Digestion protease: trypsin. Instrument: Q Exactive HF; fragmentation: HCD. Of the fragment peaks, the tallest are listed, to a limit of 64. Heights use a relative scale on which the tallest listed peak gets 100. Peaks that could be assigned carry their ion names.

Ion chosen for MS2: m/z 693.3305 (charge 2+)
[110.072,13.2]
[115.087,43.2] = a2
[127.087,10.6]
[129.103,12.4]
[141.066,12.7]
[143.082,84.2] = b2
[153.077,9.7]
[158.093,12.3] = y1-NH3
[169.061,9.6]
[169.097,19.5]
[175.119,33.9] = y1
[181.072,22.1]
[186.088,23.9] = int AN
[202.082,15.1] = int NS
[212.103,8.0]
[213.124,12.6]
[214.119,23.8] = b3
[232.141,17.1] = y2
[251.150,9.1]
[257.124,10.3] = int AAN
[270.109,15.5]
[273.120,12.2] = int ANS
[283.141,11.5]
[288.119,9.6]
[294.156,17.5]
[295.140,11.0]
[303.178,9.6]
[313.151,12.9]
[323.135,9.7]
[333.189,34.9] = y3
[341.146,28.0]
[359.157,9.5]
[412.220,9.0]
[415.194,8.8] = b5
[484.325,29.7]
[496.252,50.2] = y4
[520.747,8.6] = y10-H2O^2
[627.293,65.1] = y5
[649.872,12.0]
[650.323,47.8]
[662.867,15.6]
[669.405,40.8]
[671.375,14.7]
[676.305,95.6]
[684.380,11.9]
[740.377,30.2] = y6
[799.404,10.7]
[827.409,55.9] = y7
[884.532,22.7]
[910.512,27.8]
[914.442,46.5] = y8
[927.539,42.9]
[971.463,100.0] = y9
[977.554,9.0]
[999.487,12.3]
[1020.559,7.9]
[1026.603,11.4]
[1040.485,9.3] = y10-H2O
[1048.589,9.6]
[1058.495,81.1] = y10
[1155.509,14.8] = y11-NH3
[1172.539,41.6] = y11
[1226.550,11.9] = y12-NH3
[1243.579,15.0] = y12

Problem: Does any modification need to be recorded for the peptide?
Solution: No, there is none to report.

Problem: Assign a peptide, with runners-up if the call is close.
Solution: AAANSGSSLMYTGR
Confidence: secure, 99%
Other candidates: none found

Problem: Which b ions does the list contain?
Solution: b2, b3 and b5.

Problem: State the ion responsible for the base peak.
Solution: The identity of the m/z 971.463 peak is y9: the last 9 residues (GSSLMYTGR), charge 1+.

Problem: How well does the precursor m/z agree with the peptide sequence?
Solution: Compared with the calculated m/z (693.3275), the error amounts to +4.3 ppm.

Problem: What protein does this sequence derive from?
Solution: Short chain amide porin (NITINOP_3364, A0A0S4KWX2), residues 211 to 224.